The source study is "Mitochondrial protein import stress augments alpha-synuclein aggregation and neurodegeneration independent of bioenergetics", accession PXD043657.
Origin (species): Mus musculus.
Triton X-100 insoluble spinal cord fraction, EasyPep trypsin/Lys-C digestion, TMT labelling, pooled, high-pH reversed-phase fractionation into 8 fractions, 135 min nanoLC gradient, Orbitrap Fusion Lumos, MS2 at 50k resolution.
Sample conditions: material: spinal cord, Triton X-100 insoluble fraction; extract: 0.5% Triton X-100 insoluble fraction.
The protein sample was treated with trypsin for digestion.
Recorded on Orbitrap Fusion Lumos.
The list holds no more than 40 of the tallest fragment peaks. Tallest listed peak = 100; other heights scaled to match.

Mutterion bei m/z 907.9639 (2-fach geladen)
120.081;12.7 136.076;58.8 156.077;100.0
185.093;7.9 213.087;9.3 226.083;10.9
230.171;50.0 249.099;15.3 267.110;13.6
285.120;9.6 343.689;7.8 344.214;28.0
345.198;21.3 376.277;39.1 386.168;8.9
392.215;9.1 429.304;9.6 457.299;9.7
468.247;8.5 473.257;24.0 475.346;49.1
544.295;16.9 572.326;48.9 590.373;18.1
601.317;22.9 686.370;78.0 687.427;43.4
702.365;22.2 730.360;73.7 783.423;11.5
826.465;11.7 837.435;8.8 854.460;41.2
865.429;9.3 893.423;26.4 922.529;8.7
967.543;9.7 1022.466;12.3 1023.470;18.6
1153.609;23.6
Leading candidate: [TMT6plex]-NIDNPAIADIYTEH (99%)
Mods: a TMT 6/10/11-plex tag on the N-terminus; Molecular formula: C77[13C]4H124N19[15N]O27; Mass error: +4.6 ppm; Intensity explained: 53%; Protein: WD repeat-containing protein 1 (Wdr1, O88342); Measured neutral mass: 1813.913 Da; Stretches of unproven order: A8-D9, I10-Y11
Annotated peaks: y1 at 156.077; y2 at 285.120; y3 at 386.168; b1 at 344.214; b2 at 457.299; b3 at 572.326; b4 at 686.370; b5 at 783.423; b6 at 854.460; b7 at 967.543; b9 at 1153.609; y2-H2O at 267.110; b6-NH3 at 837.435; a2 at 429.304; a6 at 826.465; internal-PAIAD at 468.247; imm Y at 136.076; tag ion at 230.171